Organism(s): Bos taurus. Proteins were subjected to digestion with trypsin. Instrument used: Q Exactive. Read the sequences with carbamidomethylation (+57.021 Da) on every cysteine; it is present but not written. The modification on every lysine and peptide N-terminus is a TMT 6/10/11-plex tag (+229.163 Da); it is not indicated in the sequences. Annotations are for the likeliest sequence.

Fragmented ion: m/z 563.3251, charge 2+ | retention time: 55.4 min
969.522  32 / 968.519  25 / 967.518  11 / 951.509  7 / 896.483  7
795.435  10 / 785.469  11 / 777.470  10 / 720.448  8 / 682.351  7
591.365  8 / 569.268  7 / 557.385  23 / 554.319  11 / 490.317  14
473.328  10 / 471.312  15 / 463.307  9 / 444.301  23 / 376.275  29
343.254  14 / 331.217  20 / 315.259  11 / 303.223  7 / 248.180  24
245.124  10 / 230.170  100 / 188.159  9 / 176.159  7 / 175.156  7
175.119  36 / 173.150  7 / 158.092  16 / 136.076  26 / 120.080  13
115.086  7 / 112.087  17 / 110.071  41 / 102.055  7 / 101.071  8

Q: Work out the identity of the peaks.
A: tag ion 230.170; y1 175.119; Imm-Y 136.076; b3 557.385; b2 444.301; b1 331.217; Imm-R-NH3 112.087; y1-NH3 158.092; prec-H2O^2 554.319; b5 777.470; y2-NH3 245.124; y7 795.435; b4 720.448; a1 303.223; y6 682.351; y5 569.268

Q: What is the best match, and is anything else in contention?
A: TIIYGSSR 99%